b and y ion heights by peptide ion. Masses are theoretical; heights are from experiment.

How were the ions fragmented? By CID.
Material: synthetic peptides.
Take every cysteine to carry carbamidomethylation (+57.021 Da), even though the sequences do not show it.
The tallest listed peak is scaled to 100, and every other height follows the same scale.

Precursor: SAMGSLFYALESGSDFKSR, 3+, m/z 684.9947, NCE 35
262.151 1 y2
269.161 1 y4++
290.117 2 b3
326.674 1 y5++
347.138 1 b4
370.190 1 y6++
390.246 1 y3
398.701 1 y7++
434.170 1 b5
442.217 1 y8++
506.738 1 y9++
537.314 1 y4
547.254 1 b6
563.280 3 y10++
598.799 2 y11++
652.341 1 y5
680.331 1 y12++
694.323 1 b7
739.373 1 y6
753.865 23 y13++
796.395 1 y7
810.407 12 y14++
853.923 15 y15++
857.386 1 b8
882.434 79 y16++
883.427 32 y8
896.417 1 b17++
928.423 1 b9
939.933 3 b18++
947.954 100 y17++
1012.469 1 y9
1041.507 1 b10
1125.553 1 y10
1170.550 1 b11
1196.591 1 y11
1257.582 1 b12
1314.604 1 b13
1359.654 1 y12
1401.635 1 b14
1516.662 1 b15

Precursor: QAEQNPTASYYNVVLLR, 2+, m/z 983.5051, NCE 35
288.203 4 y2
329.146 4 b3
401.287 23 y3
457.204 5 b4
500.355 33 y4
520.300 2 y8++
571.247 14 b5
599.335 10 y10++
599.424 10 y5
668.300 7 b6
698.385 6 y12++
713.467 20 y6
755.407 1 y13++
769.348 9 b7
819.436 5 y14++
840.385 16 b8
876.530 31 y7
883.957 7 y15++
919.476 11 y16++
927.417 11 b9
1039.594 28 y8
1090.480 3 b10
1126.625 80 y9
1197.663 21 y10
1253.543 4 b11
1298.710 10 y11
1367.586 4 b12
1395.763 100 y12
1466.655 8 b13
1509.806 20 y13
1565.723 6 b14
1637.865 5 y14
1678.807 3 b15
1791.891 4 b16

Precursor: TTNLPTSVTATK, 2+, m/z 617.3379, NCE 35
203.103 4 b2
248.160 1 y2
317.146 11 b3
319.198 1 y3
354.200 1 y7++
402.727 14 y8++
420.245 5 y4
430.230 35 b4
459.269 1 y9++
516.290 5 y10++
519.314 1 y5
527.282 1 b5
566.814 2 y11++
606.346 1 y6
628.330 1 b6
707.393 2 y7
715.362 1 b7
804.446 100 y8
814.430 2 b8
915.478 1 b9
917.530 8 y9
986.515 1 b10
1031.573 20 y10
1087.563 1 b11
1132.621 1 y11

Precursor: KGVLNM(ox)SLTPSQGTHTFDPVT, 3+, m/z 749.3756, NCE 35
219.134 1 y2
285.192 1 b3
316.187 5 y3
330.181 1 b6++
398.276 1 b4
430.239 1 b8++
431.214 1 y4
459.222 1 y8++
480.763 3 b9++
512.319 1 b5
529.289 1 b10++
578.282 1 y5
595.278 1 y11++
636.834 2 b12++
643.804 4 y12++
659.354 1 b6
665.345 1 b13++
679.330 1 y6
694.328 5 y13++
715.869 2 b14++
750.870 1 y14++
784.398 2 b15++
794.386 1 y15++
816.389 1 y7
834.922 1 b16++
859.471 3 b8
867.904 1 y16++
908.457 12 b17++
917.436 1 y8
924.925 1 y17++
960.518 5 b9
965.970 100 b18++
974.458 1 y9
981.467 1 y18++
1014.496 12 b19++
1057.571 1 b10
1059.512 1 y20++
1064.031 27 b20++
1102.516 1 y10
1144.603 1 b11
1189.548 1 y11
1272.662 1 b12
1286.601 1 y12
1329.683 1 b13
1387.649 1 y13
1430.731 1 b14

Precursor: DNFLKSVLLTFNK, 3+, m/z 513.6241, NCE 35
147.113 1 y1
230.077 21 b2
255.140 10 y4++
261.156 29 y2
311.682 34 y5++
353.182 2 b6++
368.224 32 y6++
377.146 16 b3
402.716 31 b7++
408.224 62 y3
417.758 5 y7++
459.258 37 b8++
461.274 6 y8++
490.230 22 b4
509.272 22 y4
525.321 7 y9++
566.324 41 b10++
581.863 36 y10++
618.325 12 b5
622.356 100 y5
639.858 4 b11++
655.398 63 y11++
696.880 5 b12++
705.357 14 b6
712.419 5 y12++
735.440 44 y6
804.425 49 b7
834.508 1 y7
917.509 32 b8
921.540 1 y8
1030.593 6 b9
1049.635 1 y9
1131.641 1 b10

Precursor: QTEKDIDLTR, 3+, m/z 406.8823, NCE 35
138.587 1 y2++
175.119 6 y1
195.129 7 y3++
230.114 4 b2
244.129 6 b4++
252.642 12 y4++
276.167 39 y2
301.643 2 b5++
309.184 9 y5++
358.185 9 b6++
359.156 1 b3
366.698 3 y6++
389.251 84 y3
415.698 4 b7++
430.745 10 y7++
472.240 11 b8++
487.251 7 b4
495.267 15 y8++
504.278 100 y4
522.764 2 b9++
545.791 9 y9++
617.362 8 y5
715.362 2 b6
732.389 2 y6
830.389 1 b7

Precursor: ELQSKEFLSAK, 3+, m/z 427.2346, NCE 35
147.113 1 y1
153.095 1 y3++
209.637 8 y4++
218.150 3 y2
243.134 2 b2
283.171 25 y5++
305.182 44 y3
347.692 4 y6++
371.193 1 b3
411.740 21 y7++
418.266 62 y4
455.256 100 y8++
458.225 1 b4
488.261 1 b8++
519.285 24 y9++
531.777 1 b9++
565.334 48 y5
567.295 2 b10++
575.827 1 y10++
586.320 1 b5
694.377 5 y6
715.362 1 b6
862.430 1 b7

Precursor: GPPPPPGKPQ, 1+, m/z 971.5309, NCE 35
349.187 2 b4
372.224 1 y3
429.246 1 y4
446.240 2 b5
526.298 2 y5
543.293 2 b6
600.314 4 b7
623.351 30 y6
720.404 25 y7
728.409 20 b8
817.457 100 y8
825.462 10 b9
914.509 2 y9

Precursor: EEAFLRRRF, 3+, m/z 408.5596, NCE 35
161.597 1 y2++
166.086 12 y1
317.698 8 y4++
322.187 1 y2
330.130 2 b3
374.240 44 y5++
447.775 17 y6++
451.746 24 b7++
477.198 1 b4
478.288 1 y3
483.293 100 y7++
529.796 97 b8++
547.815 40 y8++
590.282 1 b5
634.390 1 y4
746.383 2 b6
747.474 1 y5
902.484 1 b7

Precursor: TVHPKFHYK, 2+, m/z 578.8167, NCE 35
201.123 1 b2
218.121 1 b4++
282.169 1 b5++
310.176 7 y2
338.182 37 b3
410.229 6 y6++
424.232 2 b7++
435.235 1 b4
447.235 4 y3
478.759 100 y7++
505.764 15 b8++
528.293 5 y8++
563.330 8 b5
594.303 4 y4
710.398 1 b6
722.398 4 y5
819.451 73 y6
847.457 11 b7
956.510 8 y7
1010.521 7 b8

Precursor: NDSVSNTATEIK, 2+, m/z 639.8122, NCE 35
230.077 16 b2
260.197 6 y2
317.109 7 b3
389.239 5 y3
416.178 9 b4
481.761 1 y9++
490.287 13 y4
503.210 4 b5
525.277 2 y10++
561.324 8 y5
582.791 3 y11++
617.253 2 b6
662.372 8 y6
718.300 2 b7
776.415 16 y7
789.337 3 b8
863.447 100 y8
890.385 3 b9
962.515 24 y9
1019.428 5 b10
1049.547 29 y10
1132.512 11 b11
1164.574 1 y11